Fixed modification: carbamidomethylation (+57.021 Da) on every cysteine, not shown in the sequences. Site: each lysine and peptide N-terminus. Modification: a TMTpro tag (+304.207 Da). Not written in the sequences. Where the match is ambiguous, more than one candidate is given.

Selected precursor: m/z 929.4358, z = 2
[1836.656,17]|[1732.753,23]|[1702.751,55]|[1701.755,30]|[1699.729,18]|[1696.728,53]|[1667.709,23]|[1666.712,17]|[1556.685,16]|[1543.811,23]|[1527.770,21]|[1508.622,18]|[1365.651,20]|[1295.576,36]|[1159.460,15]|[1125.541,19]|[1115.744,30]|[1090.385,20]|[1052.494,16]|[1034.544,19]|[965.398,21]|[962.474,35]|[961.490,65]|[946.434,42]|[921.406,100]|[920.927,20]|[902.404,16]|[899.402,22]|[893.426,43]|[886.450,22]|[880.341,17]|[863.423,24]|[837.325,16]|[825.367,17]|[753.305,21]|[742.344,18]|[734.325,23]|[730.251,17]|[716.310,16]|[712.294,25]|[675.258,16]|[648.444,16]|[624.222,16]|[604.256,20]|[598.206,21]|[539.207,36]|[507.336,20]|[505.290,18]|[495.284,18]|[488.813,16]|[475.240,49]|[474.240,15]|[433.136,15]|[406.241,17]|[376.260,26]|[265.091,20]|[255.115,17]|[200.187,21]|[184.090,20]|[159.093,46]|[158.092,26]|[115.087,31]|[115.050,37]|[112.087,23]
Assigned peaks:
112.087,imm(R-17)
158.092,y1-17
159.093,imm(W)
475.240,y4
716.310,y7-17
920.927,prec-17^2
962.474,b6
1052.494,y10
1125.541,b7
1295.576,y12
1666.712,b13-17
1667.709,b13-17+i
Candidate sequences:
1. EENEGVYNGSWGGR (confidence 0.90)
Molecular formula: C73[13C]7H117N21[15N]2O28; Error: -2.3 ppm; Bonds covered: 5 of 13; Source protein: Alpha-aminoadipic semialdehyde dehydrogenase (ALDH7A1, P49419); Residues: 49-62; Precursor neutral mass: 1856.857 Da; Residues the ladder does not order: E1-E2, N3-E4, G5-V6, N8-S10, W11-R14

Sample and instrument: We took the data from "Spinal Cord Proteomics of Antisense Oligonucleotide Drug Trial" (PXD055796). Origin (species): Homo sapiens. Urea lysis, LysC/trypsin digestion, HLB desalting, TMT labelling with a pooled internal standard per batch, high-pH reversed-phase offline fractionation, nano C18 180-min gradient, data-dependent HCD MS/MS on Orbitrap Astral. The sample: run type: fraction series; material: spinal cord tissue; extract: high-pH reversed-phase peptide fraction; fraction: 43. The protease here was trypsin. Tandem mass spectra were obtained on Orbitrap Astral by means of HCD fragmentation.